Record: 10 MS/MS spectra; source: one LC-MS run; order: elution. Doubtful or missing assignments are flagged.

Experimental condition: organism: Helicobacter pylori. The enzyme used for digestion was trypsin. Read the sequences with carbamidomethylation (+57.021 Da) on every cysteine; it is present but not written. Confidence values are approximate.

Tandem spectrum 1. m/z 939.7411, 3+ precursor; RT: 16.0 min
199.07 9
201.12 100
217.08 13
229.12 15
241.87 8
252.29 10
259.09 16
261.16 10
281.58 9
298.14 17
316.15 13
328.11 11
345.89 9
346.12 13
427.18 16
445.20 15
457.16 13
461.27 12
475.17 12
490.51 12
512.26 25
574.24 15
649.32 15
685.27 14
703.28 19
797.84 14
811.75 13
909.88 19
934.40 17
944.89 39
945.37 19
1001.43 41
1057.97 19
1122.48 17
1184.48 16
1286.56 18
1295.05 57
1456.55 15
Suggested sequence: EVSEEEILASHHSGGTGCCGAHGGHGGK 90%
Assigned peaks: 201.12 a2+, 1295.05 y26++, 1001.43 y21++, 944.89 y20++, 512.26 y6+, 1057.97 y22++, 703.28 b6+, 1286.56 y26-NH3++, 298.14 b3-H2O+, 1122.48 y23++, 259.09 int. EE, 427.18 b4-H2O+, 229.12 b2+, 445.20 b4+, 574.24 b5+, 649.32 y7+, 685.27 y15++, 316.15 b3+, 346.12 int. SEE, 217.08 int. SE, 328.11 int. SEE-H2O, 261.16 y3+, 199.07 int. SE-H2O

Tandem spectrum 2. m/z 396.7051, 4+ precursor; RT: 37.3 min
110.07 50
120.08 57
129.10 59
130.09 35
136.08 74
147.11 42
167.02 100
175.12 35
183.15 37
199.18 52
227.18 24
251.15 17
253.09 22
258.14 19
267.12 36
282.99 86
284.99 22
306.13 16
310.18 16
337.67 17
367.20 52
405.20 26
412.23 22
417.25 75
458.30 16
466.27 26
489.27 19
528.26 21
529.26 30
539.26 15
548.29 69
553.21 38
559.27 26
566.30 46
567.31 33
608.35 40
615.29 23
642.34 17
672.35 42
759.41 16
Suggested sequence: SSNHLYPILM[Oxidation]HQK 90%
Assigned peaks: 136.08 Imm-Y, 129.10 y1-H2O+, 110.07 Imm-H, 147.11 y1+, 672.35 y5+, 608.35 y5-CH4SO+, 130.09 y1-NH3+, 559.27 y4+, 412.23 y3+, 528.26 int. NHLY, 258.14 y2-NH3+, 539.26 b5+
Probably co-isolated: AKAEEIMLER (3+), giving 175.12 y1+, 417.25 y3+, 529.26 b5+, 548.29 y4+, 642.34 b6+

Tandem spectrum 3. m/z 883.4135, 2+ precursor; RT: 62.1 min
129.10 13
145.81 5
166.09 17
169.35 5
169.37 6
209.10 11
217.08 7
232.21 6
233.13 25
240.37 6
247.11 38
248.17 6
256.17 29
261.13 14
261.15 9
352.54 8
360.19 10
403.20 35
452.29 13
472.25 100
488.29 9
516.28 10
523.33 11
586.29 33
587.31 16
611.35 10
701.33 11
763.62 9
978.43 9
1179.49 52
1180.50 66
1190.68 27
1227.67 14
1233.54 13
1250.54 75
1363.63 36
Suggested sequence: GVVM[Oxidation]IASNYNDNPNNK 99%
Assigned peaks: 472.25 y4+, 1250.54 y11+, 1180.50 y10+ iso1, 1179.49 y10+, 247.11 int. VM[Oxidation], 1363.63 y12+, 403.20 b4+, 586.29 y5+, 256.17 b3+, 233.13 int. M[Oxidation]I-CO, 261.13 int. M[Oxidation]I, 452.29 b5-CH4SO+, 129.10 a2+, 701.33 y6+, 516.28 b5+, 360.19 int. VM[Oxidation]I, 978.43 y8+, 488.29 a5+, 261.15 y2+

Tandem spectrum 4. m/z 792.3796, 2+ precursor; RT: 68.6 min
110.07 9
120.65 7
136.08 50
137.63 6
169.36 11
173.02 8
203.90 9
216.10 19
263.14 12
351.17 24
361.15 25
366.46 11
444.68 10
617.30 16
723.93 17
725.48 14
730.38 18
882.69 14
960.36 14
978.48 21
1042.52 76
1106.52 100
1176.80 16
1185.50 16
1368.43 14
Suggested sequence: GASYVGATM[Oxidation]INDNVR 90%
Assigned peaks: 1106.52 y10+, 1042.52 y10-CH4SO+, 136.08 Imm-Y, 361.15 b4-H2O+, 216.10 b3+, 730.38 y6+, 617.30 y5+, 263.14 int. YV

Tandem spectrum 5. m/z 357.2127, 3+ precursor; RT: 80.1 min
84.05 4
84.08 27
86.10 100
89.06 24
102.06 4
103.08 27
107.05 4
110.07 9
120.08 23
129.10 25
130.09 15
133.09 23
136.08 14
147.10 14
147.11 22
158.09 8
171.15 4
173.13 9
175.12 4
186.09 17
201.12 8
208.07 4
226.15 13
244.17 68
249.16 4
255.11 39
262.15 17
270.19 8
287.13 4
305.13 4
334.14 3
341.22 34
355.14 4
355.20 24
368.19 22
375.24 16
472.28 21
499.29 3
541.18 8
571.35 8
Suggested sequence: NASILVVEPK 99%
Assigned peaks: 86.10 Imm-L/I, 244.17 y2+, 255.11 b3-H2O+, 84.08 Imm-K-NH3, 129.10 y1-H2O+, 355.20 y3-H2O+, 147.11 y1+, 368.19 b4-H2O+, 472.28 y4+, 186.09 b2+, 130.09 y1-NH3+, 226.15 y2-H2O+, 173.13 int. SI-CO, 158.09 a2+, 201.12 int. SI, 571.35 y5+, 102.06 Imm-E, 84.05 Imm-E-H2O, 499.29 b5+

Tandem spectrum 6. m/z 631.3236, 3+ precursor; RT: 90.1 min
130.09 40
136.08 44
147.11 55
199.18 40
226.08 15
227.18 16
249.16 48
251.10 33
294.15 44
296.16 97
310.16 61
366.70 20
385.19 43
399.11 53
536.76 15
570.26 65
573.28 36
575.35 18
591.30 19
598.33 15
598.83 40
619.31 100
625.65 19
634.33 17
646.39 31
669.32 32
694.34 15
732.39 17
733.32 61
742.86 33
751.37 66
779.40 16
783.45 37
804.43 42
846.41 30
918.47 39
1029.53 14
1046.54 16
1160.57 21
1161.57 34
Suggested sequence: NRNPHLNQNGIENMLK 99%
Assigned peaks: 619.31 b5+, 751.37 b13++, 310.16 b5++, 147.11 y1+, 385.19 b3+, 804.43 y7+, 130.09 y1-NH3+, 918.47 y8+, 573.28 b10++, 742.86 b13-NH3++, 1160.57 y10+, 366.70 b6++, 625.65 parent-NH3+++, 634.33 y5+, 732.39 b6+, 1046.54 y9+, 694.34 b12++

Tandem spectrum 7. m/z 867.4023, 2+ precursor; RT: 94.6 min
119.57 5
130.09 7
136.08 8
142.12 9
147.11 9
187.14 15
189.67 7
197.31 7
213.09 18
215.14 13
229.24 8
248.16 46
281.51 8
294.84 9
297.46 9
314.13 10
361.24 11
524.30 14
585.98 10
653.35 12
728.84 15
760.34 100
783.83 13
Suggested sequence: ITPDTM[Oxidation]ENYEYITK 90%
Assigned peaks: 760.34 y12++, 248.16 y2+, 213.09 int. PD, 187.14 a2+, 524.30 y4+, 215.14 b2+, 653.35 y5+, 361.24 y3+, 314.13 int. TPD, 147.11 y1+, 136.08 Imm-Y, 130.09 y1-NH3+

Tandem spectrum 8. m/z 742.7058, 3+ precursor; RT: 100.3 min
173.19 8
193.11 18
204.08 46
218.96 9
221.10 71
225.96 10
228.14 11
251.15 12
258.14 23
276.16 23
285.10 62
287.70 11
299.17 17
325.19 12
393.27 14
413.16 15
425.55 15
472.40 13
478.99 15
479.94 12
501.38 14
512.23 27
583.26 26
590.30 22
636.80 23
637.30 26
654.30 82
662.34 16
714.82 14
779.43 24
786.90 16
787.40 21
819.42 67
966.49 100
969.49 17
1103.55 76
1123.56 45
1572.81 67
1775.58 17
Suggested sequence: HM[Oxidation]GAVAAPTASLHFSQNTLEK 90%
Assigned peaks: 966.49 y8+, 654.30 b7+, 1103.55 y9+, 221.10 b2-CH4SO+, 819.42 y7+, 1572.81 y14+, 285.10 b2+, 1123.56 b12+, 512.23 b5+, 583.26 b6+, 276.16 y2+, 258.14 y2-H2O+, 590.30 b7-CH4SO+, 787.40 y14++ iso1, 299.17 int. GAVA, 786.90 y14++, 413.16 b4+, 251.15 int. LH, 228.14 int. GAV

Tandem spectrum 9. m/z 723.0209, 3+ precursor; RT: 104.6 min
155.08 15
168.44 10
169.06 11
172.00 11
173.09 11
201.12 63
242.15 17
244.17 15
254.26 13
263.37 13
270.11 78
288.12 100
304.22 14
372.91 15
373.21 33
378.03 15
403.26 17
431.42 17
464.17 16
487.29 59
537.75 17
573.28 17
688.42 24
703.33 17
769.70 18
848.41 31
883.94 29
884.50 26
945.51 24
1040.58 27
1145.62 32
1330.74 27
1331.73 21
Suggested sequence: ATDIASM[Oxidation]MNASIEQSQGLRK 45% / ATDIASMM[Oxidation]NASIEQSQGLRK 45%
Assigned peaks (top candidate): 288.12 b3+, 270.11 b3-H2O+, 201.12 int. SI, 1145.62 y10+, 848.41 y15++, 883.94 y16++, 1040.58 y9-H2O+, 688.42 y6+, 945.51 y8+, 464.17 int. M[Oxidation]MNA, 155.08 b2-H2O+, 173.09 b2+

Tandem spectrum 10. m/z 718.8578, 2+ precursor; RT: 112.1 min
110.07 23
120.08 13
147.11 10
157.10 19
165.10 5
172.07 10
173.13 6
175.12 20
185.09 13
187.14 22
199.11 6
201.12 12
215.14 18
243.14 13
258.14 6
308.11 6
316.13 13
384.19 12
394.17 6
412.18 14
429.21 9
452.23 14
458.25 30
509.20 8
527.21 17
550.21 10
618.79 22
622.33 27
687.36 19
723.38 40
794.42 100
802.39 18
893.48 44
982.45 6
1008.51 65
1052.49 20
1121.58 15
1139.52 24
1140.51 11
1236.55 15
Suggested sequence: GSGNLDVATGLNYR 99%
Assigned peaks: 794.42 y7+, 1008.51 y9+, 893.48 y8+, 723.38 y6+, 622.33 y5+, 175.12 y1+, 527.21 b6-NH3+, 1121.58 y10+, 412.18 b5-NH3+, 452.23 y3+, 316.13 b4+, 172.07 int. GN, 429.21 b5+